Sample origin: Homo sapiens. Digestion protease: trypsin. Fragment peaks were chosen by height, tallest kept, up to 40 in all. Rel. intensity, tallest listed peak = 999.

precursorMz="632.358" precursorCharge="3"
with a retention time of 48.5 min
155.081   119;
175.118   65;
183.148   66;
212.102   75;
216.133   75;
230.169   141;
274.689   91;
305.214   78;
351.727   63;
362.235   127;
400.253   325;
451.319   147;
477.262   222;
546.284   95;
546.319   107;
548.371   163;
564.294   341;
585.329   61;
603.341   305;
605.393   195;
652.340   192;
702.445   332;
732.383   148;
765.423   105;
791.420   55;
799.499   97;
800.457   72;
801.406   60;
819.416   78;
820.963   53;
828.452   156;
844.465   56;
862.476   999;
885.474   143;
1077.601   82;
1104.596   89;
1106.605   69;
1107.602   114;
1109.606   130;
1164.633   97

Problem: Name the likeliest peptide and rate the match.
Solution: (+304.21)-GPSGPQGPGGPPGPK(+304.21) (confidence 99%)

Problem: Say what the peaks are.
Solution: 212.102 -> GPG internal, 274.689 -> y2^2+, 305.214 -> tag ion, 351.727 -> y4^2+, 362.235 -> b1, 400.253 -> y5^2+, 451.319 -> y1, 546.319 -> b3, 548.371 -> y2, 585.329 -> b4-H2O, 603.341 -> b4, 605.393 -> y3, 702.445 -> y4, 799.499 -> y5, 800.457 -> a6, 828.452 -> b6, 885.474 -> b7

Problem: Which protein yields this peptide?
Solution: Collagen alpha-1(I) chain (COL1A1, P02452), residues 416 to 430.

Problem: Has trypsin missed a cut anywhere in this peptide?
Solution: It has none.